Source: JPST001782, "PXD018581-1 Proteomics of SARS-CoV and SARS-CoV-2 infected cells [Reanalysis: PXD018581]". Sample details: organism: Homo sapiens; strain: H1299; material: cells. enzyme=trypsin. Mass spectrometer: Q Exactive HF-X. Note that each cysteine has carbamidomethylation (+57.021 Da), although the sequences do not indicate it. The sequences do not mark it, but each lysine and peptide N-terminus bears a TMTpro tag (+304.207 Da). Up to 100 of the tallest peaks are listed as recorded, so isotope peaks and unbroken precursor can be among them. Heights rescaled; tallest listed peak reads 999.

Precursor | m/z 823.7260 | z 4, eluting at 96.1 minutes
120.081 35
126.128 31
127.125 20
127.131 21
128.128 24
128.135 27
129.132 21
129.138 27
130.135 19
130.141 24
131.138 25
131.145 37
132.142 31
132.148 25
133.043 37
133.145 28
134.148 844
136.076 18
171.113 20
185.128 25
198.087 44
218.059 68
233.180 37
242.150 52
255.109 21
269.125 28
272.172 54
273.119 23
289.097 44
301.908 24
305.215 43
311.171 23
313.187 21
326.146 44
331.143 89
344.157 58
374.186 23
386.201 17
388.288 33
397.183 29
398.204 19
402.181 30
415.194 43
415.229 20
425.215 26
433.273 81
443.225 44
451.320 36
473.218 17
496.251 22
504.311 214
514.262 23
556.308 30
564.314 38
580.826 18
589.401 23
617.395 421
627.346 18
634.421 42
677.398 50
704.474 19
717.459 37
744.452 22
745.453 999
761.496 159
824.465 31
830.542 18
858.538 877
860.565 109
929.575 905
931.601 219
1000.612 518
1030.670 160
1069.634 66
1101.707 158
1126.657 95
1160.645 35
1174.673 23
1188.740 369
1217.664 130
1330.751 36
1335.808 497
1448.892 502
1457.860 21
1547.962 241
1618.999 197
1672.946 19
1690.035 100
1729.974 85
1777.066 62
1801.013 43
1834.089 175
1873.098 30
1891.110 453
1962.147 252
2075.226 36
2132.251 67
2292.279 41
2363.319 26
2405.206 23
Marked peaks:
745.453 b4
929.575 b6
858.538 b5
134.148 tag reporter
1000.612 b7
1448.892 y11
1335.808 y10
1891.110 y17
617.395 b3
1188.740 y9
1962.147 y18
1547.962 y12
931.601 y6
504.311 b2
1618.999 y13
1834.089 y16
1030.670 y7
761.496 y4
1101.707 y8
1217.664 b9
860.565 y5
1690.035 y14
331.143 internal-CGL
433.273 b1
218.059 internal-CG
2132.251 y20
1777.066 y15
272.172 y2
242.150 internal-LQ
289.097 internal-ACG
305.215 cleaved tag
2292.279 y21
133.043 imm. C(cam)
131.145 tag reporter
717.459 a4
2075.226 y19
1330.751 b10
1160.645 b8
120.081 imm. F
132.142 tag reporter
126.128 tag reporter
402.181 internal-ACGL
1873.098 y17-H2O
133.145 tag reporter
129.138 tag reporter
128.135 tag reporter
2363.319 y22
132.148 tag reporter
131.138 tag reporter
185.128 internal-AL
130.141 tag reporter
128.128 tag reporter
589.401 a3
273.119 internal-AGGS
129.132 tag reporter
313.187 internal-ALQ
127.131 tag reporter
127.125 tag reporter
171.113 internal-GL
704.474 y3
130.135 tag reporter
830.542 a5
Best candidate: QALQLAACGLAGGSAAVLFSAVAVGKPR, confident, 99%
Explained intensity: 89%; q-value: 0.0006; Observed mass: 3290.875 Da